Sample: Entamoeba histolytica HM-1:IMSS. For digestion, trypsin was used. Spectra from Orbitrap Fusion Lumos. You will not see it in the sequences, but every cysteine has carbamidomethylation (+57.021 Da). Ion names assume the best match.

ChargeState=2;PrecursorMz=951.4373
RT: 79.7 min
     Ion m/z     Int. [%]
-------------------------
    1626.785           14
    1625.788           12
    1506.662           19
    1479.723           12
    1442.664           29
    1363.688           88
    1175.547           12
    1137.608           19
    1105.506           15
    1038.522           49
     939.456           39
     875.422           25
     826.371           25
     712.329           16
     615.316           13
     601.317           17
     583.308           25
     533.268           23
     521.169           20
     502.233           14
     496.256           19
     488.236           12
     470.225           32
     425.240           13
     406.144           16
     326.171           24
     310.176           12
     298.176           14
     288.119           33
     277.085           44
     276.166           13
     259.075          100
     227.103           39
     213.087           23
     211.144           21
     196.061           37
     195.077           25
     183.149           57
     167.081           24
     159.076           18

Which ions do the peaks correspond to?
310.176 y2 +YK
496.256 y3 +W
712.329 y5 +SE
826.371 y6 +N
939.456 y7 +L
1038.522 y8 +V
1363.688 y11 +PEV
1625.788 y13 +FD
277.085 b2 +EM(+15.99)
213.087 b2-64
259.075 b2-18
406.144 b3-18
521.169 b4-18
227.103 int PE
326.171 int PEV
425.240 int PEVV
1626.785 y13 M+1

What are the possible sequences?
1) EM(+15.99)FDPEVVLNSEWYK (high, 99%)